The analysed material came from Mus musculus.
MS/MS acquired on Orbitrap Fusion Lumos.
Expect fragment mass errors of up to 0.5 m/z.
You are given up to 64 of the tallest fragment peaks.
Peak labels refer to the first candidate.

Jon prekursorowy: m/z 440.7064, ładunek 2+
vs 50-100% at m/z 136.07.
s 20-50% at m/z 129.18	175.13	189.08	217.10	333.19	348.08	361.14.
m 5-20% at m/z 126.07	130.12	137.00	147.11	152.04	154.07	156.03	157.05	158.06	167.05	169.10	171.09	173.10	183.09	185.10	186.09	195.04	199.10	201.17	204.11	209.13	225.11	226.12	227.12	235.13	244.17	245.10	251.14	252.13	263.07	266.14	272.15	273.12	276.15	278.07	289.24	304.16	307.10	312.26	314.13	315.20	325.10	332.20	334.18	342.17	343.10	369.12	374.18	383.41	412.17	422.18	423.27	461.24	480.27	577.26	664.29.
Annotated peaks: 129.18 = y1-H2O; 147.11 = y1; 189.08 = a2; 199.10 = b2-H2O; 204.11 = y2; 217.10 = b2; 276.15 = a3; 289.24 = y5++; 304.16 = b3; 315.20 = y3-H2O; 333.19 = y3; 480.27 = y4; 577.26 = y5; 664.29 = y6
Best candidate: SESPFEGK
Confidence: 0.90
Elemental formula: C38H57N9O15
Explained intensity: 30%
Order taken from the database: S1-E2